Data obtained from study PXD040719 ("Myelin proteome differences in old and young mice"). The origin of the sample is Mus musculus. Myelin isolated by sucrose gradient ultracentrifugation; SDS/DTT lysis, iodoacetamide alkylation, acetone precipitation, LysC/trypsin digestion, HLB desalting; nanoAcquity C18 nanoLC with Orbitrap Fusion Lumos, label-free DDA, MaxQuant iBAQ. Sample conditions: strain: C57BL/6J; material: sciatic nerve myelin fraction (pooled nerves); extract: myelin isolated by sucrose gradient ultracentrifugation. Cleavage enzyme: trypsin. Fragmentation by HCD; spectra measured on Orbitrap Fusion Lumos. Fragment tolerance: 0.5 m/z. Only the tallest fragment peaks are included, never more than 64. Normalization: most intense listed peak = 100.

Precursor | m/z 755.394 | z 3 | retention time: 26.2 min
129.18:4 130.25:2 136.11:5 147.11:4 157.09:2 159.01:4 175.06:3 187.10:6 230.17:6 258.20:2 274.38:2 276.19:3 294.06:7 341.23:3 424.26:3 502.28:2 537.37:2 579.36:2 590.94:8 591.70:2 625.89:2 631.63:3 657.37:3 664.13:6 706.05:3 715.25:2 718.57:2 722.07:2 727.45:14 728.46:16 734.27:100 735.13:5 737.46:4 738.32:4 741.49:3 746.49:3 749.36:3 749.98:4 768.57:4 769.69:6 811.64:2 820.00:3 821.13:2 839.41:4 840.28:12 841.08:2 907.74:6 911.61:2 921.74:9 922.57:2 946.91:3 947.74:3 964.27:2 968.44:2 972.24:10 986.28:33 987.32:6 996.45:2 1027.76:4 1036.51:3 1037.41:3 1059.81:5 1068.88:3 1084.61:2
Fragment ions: 986.28 -> b19^2 | 727.45 -> b7 | 840.28 -> b8 or b17^2 | 921.74 -> b18^2 | 590.94 -> b11^2 | 294.06 -> y2 | 230.17 -> a2 | 136.11 -> Y immonium | 147.11 -> y1
Best match: RTVPTGDLALRPGTVSGYEM(ox)K
How sure: 0.99
Other candidates: -
Mods: oxidation on M20
Calculated mass: 2263.1631 Da
Share of listed intensity explained: 25%
Protein: Periaxin (Prx, O55103)
Organism: Mus musculus
Precursor neutral mass: 2263.160 Da
Order not fixed by the main ion series: R1-D7, L8-R11, P12-Y18